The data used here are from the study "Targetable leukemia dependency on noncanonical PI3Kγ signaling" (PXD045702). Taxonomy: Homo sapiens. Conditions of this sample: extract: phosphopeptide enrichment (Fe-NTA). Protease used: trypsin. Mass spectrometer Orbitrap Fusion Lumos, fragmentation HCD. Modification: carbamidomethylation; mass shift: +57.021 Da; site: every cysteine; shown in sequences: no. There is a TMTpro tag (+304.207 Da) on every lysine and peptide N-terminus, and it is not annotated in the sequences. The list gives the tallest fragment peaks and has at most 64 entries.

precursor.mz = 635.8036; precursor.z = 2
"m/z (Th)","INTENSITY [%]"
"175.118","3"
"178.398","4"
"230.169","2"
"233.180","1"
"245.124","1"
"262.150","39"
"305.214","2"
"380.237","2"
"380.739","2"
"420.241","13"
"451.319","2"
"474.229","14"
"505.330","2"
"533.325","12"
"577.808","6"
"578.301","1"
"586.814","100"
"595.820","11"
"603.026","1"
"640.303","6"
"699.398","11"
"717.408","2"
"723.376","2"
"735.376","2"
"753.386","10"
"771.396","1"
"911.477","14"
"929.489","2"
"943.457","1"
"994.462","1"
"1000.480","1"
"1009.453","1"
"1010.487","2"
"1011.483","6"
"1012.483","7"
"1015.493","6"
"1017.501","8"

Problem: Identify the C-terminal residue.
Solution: Arginine (R)

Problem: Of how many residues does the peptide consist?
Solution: The peptide is 8 residues long.

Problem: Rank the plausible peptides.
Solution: DLPS(ph)PDSR
Probability: 0.99

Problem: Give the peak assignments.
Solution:
ion	m/z
y1	175.118
y2-NH3	245.124
y2	262.150
intact tag	305.214
b1	420.241
y4	474.229
a2	505.330
b2	533.325
p-H3PO4++	586.814
y6-H3PO4	640.303
b4-H3PO4	699.398
y7-H3PO4	753.386
b6-H3PO4	911.477
b6	1009.453

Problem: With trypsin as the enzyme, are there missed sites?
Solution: There are none.

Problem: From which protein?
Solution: Transcription factor 20 (TCF20, Q9UGU0), residues 1319 to 1326.

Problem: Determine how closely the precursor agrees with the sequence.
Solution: The expected m/z is 635.8036, making the error 0.0 ppm.

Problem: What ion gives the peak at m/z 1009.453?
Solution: At m/z 1009.453: b6, corresponding to the first 6 residues (DLPSPD), charge 1+.